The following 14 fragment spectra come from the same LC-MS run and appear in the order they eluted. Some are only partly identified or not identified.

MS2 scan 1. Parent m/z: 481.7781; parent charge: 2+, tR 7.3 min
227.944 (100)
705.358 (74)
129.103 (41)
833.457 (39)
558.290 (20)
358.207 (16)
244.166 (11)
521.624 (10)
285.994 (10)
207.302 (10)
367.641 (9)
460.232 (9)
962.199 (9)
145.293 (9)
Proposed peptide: KKFAENPK picked at isotope +1 - 0.99
Labelled peaks:
129.10 y1-H2O
244.17 y2
358.21 y3
558.29 y5
705.36 y6
833.46 y7

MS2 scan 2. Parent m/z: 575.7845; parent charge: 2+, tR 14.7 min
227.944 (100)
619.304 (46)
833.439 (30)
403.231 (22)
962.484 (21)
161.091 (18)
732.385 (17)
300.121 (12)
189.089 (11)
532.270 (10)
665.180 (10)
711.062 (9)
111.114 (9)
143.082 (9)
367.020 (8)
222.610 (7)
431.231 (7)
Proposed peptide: TSETLSQ[+0.9840]AGQK - 0.95
Labelled peaks:
161.09 a2
189.09 b2
300.12 b3-H2O
403.23 y4
532.27 b5
619.30 b6
732.39 y7
833.44 y8
962.48 y9

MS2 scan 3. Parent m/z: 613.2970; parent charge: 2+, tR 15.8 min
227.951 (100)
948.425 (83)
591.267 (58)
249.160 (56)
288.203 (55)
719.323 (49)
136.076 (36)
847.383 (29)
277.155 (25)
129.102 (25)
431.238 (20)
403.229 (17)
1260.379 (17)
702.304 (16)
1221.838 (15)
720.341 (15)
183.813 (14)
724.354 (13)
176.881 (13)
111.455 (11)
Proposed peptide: YLTQQC[+57.0215]GAQR picked at isotope +1 - 0.99
Labelled peaks:
136.08 Y immonium
249.16 a2
277.16 b2
431.24 y4
591.27 y5
702.30 y6-NH3
719.32 y6
847.38 y7
948.43 y8

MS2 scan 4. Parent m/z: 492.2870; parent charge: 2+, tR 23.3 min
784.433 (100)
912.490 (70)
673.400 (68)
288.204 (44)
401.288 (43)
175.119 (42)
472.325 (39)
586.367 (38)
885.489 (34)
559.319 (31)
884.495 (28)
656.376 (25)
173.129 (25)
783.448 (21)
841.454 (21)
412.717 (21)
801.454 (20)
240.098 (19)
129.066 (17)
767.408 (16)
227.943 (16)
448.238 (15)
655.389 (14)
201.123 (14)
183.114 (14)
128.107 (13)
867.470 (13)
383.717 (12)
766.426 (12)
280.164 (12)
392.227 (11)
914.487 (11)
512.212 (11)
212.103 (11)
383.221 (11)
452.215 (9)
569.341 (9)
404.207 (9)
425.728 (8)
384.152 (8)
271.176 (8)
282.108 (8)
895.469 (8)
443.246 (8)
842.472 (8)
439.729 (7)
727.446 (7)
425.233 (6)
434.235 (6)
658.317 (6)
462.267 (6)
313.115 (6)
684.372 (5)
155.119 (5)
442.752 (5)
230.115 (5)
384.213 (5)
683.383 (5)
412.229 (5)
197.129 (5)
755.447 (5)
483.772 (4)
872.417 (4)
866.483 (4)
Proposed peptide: VT[-18.0106]QSNAILR - 0.80
Labelled peaks:
155.12 a2
175.12 y1
183.11 b2
212.10 internal T[-18.0106]Q
271.18 y2-NH3
288.20 y2
392.23 y7-H2O++
401.29 y3
434.24 y8-NH3++
442.75 y8++
472.33 y4
483.77 parent-NH3++
569.34 y5-NH3
586.37 y5
655.39 y6-H2O
656.38 y6-NH3
673.40 y6
783.45 y7-H2O
784.43 y7-NH3
801.45 y7
866.48 y8-H2O
867.47 y8-NH3
884.50 y8

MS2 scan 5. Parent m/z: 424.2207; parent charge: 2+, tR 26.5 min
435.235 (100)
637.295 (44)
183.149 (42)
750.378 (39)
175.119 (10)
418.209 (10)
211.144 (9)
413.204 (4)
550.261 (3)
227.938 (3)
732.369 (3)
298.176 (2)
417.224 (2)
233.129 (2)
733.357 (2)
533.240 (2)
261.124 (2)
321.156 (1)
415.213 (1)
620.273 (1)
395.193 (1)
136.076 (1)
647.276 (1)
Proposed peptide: PLSDPYR - 0.99
Labelled peaks:
136.08 Y immonium
175.12 y1
183.15 a2
211.14 b2
233.13 internal PY-CO
261.12 internal PY
298.18 b3
321.16 y2-NH3
395.19 b4-H2O
413.20 b4
415.21 parent-H2O++
417.22 y3-H2O
418.21 y3-NH3
435.24 y3
533.24 y4-NH3
550.26 y4
620.27 y5-NH3
637.30 y5
732.37 y6-H2O
733.36 y6-NH3
750.38 y6

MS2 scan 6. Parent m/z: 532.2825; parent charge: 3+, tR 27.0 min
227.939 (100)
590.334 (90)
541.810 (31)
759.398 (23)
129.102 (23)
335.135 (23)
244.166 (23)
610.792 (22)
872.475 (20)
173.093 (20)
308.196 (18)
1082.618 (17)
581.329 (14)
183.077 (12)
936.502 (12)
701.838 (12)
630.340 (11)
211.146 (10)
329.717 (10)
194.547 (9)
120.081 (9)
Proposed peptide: EATNPPIIQ[+0.9840]EEKPK - 0.90
Labelled peaks:
129.10 y1-H2O
173.09 a2
183.08 b2-H2O
211.15 internal PI
244.17 y2
308.20 internal PPI
541.81 y9++
581.33 y10-H2O++
590.33 y10++
630.34 y5
759.40 y6
872.48 y7
1082.62 y9

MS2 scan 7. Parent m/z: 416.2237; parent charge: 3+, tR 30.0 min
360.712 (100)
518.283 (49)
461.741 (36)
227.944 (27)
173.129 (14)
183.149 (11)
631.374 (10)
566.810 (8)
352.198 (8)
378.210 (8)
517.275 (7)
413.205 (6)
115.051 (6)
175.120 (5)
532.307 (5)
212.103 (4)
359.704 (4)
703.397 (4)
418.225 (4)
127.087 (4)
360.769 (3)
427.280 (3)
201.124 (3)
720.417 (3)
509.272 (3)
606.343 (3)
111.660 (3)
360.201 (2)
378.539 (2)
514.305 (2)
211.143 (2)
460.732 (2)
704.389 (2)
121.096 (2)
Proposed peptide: GGPLSDP[+15.9949]YRLR - 0.70
Labelled peaks:
115.05 b2
173.13 internal LS-CO
175.12 y1
183.15 internal PL-CO
201.12 internal LS
211.14 internal PL
212.10 b3
352.20 y5-NH3++
360.71 y5++
378.21 y9+++
413.21 internal PLSD
418.23 y6++
427.28 y3-NH3
461.74 y7++
518.28 y8++
566.81 y9++
703.40 y5-NH3
720.42 y5

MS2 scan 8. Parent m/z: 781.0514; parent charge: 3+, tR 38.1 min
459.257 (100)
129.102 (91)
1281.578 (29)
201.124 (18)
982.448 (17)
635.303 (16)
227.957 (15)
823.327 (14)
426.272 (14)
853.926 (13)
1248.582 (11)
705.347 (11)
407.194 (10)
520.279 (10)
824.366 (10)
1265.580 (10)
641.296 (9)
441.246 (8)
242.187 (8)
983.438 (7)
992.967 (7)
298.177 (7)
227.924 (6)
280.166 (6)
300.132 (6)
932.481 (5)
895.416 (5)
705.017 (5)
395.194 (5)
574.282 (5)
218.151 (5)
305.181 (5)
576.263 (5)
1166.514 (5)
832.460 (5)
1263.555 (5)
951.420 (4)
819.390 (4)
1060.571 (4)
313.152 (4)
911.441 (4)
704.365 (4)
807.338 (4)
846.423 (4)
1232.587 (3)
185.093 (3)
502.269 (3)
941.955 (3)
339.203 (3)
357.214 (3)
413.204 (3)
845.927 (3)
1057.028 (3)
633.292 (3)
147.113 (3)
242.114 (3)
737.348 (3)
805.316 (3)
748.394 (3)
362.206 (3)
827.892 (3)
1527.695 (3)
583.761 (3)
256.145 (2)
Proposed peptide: DIKYDPSLKPW[+15.9949]SASYDPGSAK - 0.70
Labelled peaks:
129.10 y1-H2O
147.11 y1
185.09 internal PS
201.12 a2
218.15 y2
242.11 internal PGS
242.19 internal IK
280.17 internal PSL-H2O
298.18 internal PSL
305.18 y3
313.15 internal PGSA
339.20 b3-H2O
357.21 b3
362.21 y4
407.19 internal KYD
413.20 internal DPSL
426.27 internal PSLK
441.25 y5-H2O
459.26 y5
502.27 b4-H2O
520.28 b4
574.28 y6
583.76 y11-H2O++
635.30 b5
641.30 y12++
705.02 y19+++
705.35 y13++
737.35 y7
819.39 b7
853.93 y16++
895.42 y9
911.44 y17++
932.48 b8
941.96 b16++
982.45 y10
992.97 y18++
1057.03 y19++
1060.57 b9
1166.51 y11-H2O
1263.56 y12-H2O
1281.58 y12

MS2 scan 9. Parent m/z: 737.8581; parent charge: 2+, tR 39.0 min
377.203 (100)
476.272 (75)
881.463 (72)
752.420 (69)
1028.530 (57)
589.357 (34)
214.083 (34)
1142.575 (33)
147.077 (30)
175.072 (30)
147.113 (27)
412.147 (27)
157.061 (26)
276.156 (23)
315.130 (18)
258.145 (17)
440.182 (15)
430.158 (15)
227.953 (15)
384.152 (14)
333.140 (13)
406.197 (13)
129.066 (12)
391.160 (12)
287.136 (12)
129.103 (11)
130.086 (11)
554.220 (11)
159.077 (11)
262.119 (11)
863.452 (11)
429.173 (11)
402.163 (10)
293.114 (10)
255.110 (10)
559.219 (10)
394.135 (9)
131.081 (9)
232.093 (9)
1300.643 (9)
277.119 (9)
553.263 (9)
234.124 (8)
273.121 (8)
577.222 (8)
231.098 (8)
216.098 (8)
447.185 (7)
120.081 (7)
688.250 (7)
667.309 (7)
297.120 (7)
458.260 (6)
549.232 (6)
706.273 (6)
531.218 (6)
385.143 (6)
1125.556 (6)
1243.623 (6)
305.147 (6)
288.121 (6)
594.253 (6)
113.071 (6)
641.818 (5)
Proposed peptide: SSGTNFEYIVTEK - 0.99
Labelled peaks:
120.08 F immonium
129.10 y1-H2O
130.09 y1-NH3
131.08 internal GT-CO
147.08 a2
147.11 y1
157.06 b2-H2O
159.08 internal GT
175.07 b2
214.08 b3-H2O
216.10 internal TN
231.10 internal TE
232.09 b3
234.12 internal NF-CO
255.11 internal GTN-H2O
258.15 y2-H2O
262.12 internal NF
273.12 internal GTN
276.16 y2
277.12 internal FE
293.11 internal EY
305.15 a4
315.13 b4-H2O
333.14 b4
377.20 y3
391.16 internal NFE
406.20 internal EYI
429.17 b5-H2O
430.16 b5-NH3
440.18 internal FEY
447.19 b5
458.26 y4-H2O
476.27 y4
553.26 internal FEYI
577.22 b6-NH3
589.36 y5
594.25 b6
641.82 y11-H2O++
706.27 b7-NH3
752.42 y6
863.45 y7-H2O
881.46 y7
1028.53 y8
1125.56 y9-NH3
1142.58 y9
1243.62 y10
1300.64 y11

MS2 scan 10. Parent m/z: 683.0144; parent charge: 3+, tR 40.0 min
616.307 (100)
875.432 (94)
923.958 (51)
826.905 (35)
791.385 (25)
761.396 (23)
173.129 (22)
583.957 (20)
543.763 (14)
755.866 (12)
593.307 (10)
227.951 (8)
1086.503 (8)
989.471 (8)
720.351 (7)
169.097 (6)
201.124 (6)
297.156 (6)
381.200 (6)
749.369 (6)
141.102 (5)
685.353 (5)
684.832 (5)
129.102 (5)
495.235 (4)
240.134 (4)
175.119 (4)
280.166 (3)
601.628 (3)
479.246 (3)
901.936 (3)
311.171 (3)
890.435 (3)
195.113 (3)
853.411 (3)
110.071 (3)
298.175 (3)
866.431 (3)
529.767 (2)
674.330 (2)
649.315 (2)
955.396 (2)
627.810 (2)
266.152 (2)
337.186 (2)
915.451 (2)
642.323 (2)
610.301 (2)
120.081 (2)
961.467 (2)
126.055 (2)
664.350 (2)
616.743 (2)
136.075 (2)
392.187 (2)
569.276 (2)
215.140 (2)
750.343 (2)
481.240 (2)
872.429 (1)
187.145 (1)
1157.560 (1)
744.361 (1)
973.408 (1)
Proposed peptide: unidentified

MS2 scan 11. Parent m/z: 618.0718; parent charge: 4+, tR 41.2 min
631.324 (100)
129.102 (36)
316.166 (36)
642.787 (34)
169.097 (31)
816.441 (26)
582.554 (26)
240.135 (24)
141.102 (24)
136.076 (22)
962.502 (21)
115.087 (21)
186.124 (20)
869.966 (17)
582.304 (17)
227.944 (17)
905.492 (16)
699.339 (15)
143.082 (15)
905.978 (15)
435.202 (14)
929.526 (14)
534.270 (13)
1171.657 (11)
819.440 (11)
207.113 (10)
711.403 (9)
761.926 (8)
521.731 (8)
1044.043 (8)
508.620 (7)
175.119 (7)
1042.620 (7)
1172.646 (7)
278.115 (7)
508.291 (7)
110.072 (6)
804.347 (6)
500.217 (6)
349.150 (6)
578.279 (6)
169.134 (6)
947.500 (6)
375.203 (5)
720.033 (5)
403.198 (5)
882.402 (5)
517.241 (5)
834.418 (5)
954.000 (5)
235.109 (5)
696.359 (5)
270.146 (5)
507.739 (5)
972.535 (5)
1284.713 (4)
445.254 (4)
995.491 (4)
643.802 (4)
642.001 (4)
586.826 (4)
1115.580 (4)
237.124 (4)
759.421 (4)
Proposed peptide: AAPAAYNATDTHLEILGKPVMER picked at isotope +1 - 0.99
Labelled peaks:
110.07 H immonium
115.09 a2
136.08 Y immonium
141.10 internal AP-CO
143.08 b2
169.10 internal AP
175.12 y1
186.12 internal GK
207.11 internal AY-CO
235.11 internal AY
240.14 b3
278.12 internal YN
316.17 y5++
349.15 internal AYN
403.20 internal PAAY
435.20 y3
508.29 y13+++
517.24 y4-NH3
534.27 y4
582.30 y21++++
582.55 y21++++ M+1
631.32 y5
642.00 y17+++
696.36 y18+++
711.40 y12++
720.03 y19+++
759.42 y6
761.93 y13++
816.44 y7
819.44 y14++
869.97 y15++
905.49 y16++
929.53 y8
954.00 y17-NH3++
962.50 y17++
1042.62 y9
1044.04 y18++
1171.66 y10

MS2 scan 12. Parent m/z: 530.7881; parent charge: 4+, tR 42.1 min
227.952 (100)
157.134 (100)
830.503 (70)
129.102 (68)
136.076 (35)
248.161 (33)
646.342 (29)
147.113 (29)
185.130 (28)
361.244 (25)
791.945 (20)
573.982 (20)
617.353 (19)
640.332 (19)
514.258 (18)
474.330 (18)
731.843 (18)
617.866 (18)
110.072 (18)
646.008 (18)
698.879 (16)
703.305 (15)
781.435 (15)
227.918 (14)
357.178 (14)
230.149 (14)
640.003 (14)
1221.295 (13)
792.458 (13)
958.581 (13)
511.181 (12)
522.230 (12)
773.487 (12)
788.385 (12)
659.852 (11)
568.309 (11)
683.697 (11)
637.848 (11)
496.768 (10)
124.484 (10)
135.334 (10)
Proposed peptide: ALTN[+0.9840]HSVYSSTKGALDILTK - 0.85
Labelled peaks:
110.07 H immonium
129.10 y1-H2O
136.08 Y immonium
147.11 y1
157.13 a2
185.13 b2
230.15 y2-H2O
248.16 y2
357.18 internal GALD
361.24 y3
474.33 y4
573.98 y16+++
617.35 y12++
646.01 y18+++
646.34 y18+++ M+1
683.70 y19+++
698.88 y13++
773.49 y7
791.95 y15++
830.50 y8
958.58 y9

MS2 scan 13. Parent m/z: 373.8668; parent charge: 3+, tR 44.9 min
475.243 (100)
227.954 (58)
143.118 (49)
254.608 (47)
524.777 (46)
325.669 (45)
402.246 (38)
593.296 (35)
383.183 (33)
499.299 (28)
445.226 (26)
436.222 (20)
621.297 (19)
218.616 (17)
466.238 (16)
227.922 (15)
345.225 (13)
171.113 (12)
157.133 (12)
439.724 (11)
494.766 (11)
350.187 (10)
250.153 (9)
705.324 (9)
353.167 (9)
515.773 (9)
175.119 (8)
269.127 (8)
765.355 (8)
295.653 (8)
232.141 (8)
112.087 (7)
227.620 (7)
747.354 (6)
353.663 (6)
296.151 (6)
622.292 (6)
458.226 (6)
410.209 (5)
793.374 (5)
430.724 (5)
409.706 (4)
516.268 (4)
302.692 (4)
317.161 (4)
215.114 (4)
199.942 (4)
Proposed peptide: AVAIDLPGLGR plus a calcium ion in place of two protons (+37.947 Da), site not determined - 0.90
Labelled peaks:
112.09 R-NH3 immonium
143.12 a2
171.11 b2
175.12 y1
215.11 y2-NH3
232.14 y2
250.15 y5++
345.23 y3
350.19 y10+++
383.18 y7++
402.25 y4
430.72 y8-H2O++
439.72 y8++
466.24 y9-H2O++
475.24 y9++
499.30 y5
515.77 y10-H2O++
516.27 y10-NH3++
524.78 y10++
593.30 a6
621.30 b6
747.35 y7-H2O
765.36 y7

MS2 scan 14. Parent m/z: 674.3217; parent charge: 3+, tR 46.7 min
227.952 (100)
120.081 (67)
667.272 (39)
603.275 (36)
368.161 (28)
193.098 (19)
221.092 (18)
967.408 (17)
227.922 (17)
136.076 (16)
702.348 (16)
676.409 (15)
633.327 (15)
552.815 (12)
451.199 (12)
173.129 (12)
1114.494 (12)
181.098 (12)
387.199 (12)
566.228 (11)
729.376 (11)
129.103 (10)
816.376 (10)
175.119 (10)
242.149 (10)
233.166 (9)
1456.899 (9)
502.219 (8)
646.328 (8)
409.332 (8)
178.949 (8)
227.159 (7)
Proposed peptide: GYFIQPTVFSNVTDEM[+15.9949]R picked at isotope +1 - 0.98
Labelled peaks:
120.08 F immonium
136.08 Y immonium
175.12 y1
193.10 a2
221.09 b2
242.15 internal IQ
368.16 b3
387.20 y3-CH4SO
451.20 y3
566.23 y4
603.28 y5-CH4SO
667.27 y5
967.41 y8
1114.49 y9

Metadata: Species listed for the study: Mus musculus and Heterocephalus glaber. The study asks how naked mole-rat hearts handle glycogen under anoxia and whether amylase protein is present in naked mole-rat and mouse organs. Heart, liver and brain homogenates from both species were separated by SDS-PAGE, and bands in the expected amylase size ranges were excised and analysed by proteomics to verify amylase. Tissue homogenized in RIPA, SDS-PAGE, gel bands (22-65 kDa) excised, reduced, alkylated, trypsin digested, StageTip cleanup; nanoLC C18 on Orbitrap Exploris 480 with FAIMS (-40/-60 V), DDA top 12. Experimental condition: extract: in-gel tryptic digest. The protease here was trypsin. Fragment spectra were generated by HCD and measured on Orbitrap Exploris 480.